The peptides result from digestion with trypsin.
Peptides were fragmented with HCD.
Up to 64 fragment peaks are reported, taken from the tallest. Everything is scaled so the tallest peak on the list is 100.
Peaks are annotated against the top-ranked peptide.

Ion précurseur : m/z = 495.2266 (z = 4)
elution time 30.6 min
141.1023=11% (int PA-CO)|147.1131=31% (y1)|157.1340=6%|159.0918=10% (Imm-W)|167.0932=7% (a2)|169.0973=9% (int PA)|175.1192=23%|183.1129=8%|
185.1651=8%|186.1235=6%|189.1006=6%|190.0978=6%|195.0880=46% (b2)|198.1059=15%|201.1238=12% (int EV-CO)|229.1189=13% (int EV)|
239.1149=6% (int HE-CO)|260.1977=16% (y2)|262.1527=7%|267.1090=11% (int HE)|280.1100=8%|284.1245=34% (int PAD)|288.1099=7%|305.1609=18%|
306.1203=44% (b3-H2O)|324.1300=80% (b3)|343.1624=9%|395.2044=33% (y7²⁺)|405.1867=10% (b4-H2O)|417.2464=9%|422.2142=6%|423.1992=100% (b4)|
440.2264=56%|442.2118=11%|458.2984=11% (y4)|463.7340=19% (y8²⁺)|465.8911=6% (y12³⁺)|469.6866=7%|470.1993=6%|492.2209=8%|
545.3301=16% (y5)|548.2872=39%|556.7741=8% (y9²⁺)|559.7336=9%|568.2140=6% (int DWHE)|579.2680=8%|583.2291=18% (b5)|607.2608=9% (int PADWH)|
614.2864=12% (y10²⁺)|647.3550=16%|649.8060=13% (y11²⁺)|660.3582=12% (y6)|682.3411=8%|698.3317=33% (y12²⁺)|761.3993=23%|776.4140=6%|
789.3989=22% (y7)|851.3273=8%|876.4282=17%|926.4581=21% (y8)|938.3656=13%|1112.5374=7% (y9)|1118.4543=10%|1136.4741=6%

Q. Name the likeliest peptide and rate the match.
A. HGEVC(cam)PADWHEDSPTIK
Chance of being right: 99%

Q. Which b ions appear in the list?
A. b2, b3, b4 and b5.

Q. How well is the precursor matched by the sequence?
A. Using the theoretical m/z of 495.2244, one obtains an error of +4.4 ppm.

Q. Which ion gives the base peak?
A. The signal at m/z 423.1992 corresponds to b4, namely the first 4 residues (HGEV), charge 1+.

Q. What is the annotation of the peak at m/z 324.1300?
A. m/z 324.1300 is labelled b3, which refers to the first 3 residues (HGE), charge 1+.